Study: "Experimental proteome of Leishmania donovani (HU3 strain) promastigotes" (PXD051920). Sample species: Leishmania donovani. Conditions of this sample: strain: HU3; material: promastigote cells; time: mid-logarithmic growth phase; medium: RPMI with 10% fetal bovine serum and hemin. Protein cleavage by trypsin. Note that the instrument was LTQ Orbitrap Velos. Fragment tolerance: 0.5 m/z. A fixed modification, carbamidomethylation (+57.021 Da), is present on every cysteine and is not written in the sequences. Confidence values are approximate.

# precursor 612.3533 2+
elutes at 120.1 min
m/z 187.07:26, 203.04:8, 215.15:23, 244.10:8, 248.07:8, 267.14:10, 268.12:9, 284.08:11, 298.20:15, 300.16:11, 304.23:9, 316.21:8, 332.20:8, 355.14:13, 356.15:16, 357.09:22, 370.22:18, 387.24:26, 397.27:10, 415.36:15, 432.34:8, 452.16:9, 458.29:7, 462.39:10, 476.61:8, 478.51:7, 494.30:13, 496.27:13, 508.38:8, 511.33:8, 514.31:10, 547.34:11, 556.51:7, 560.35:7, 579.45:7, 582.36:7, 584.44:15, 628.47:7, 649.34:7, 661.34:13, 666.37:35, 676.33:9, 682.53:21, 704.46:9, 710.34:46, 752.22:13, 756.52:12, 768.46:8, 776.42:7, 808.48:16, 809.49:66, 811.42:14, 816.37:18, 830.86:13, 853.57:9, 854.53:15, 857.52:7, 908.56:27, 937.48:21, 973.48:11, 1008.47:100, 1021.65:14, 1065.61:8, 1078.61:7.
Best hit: TTLVVYDIATK - 99%
PTMs: none; Formula: C56H94N12O18; Theoretical neutral mass: 1222.6809 Da; Error: +9.1 ppm; Matched intensity: 31%; Bonds covered: 7 of 10; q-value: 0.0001; Order taken from the database: I8-A9, T10-K11
Peak annotations:
809.49,y7
710.34,y6
908.56,y8
387.24,a4
298.20,b3-H2O
415.36,b4
1021.65,y9
496.27,b5-H2O
547.34,y5
397.27,b4-H2O
514.31,b5
203.04,b2
432.34,y4
248.07,y2
511.33,y9^2
316.21,b3
649.34,a6